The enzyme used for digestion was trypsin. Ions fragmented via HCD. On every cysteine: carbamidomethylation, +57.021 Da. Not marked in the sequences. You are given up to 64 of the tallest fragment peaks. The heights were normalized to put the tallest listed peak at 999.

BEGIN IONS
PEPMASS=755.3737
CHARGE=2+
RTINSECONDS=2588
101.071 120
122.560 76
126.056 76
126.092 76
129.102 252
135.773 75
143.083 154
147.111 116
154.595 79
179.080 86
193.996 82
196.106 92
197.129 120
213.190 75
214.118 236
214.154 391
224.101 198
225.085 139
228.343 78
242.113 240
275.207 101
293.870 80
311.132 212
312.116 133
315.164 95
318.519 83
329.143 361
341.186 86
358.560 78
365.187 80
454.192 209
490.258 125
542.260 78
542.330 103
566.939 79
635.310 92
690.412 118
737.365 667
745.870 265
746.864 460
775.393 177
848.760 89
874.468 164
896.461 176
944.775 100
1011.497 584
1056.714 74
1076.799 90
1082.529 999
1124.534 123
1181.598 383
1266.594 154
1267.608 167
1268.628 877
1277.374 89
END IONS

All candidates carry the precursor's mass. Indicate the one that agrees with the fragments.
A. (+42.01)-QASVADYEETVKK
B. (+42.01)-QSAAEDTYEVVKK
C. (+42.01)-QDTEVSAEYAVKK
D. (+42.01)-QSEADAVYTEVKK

Answer: A
Matched b and y fragment ions: 9 for A, 4 for B, 2 for C and 2 for D.

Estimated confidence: 0.99
Annotation:
Q immonium	101.07
y1-H2O	129.10
a1	143.08
y1	147.11
a2	214.12
b2-H2O	224.10
b2-NH3	225.09
b2	242.11
y2	275.21
b3-H2O	311.13
b3-NH3	312.12
b3	329.14
p-NH3^2	746.86
y7	896.46
y8	1011.50
y9	1082.53
y10	1181.60
y11	1268.63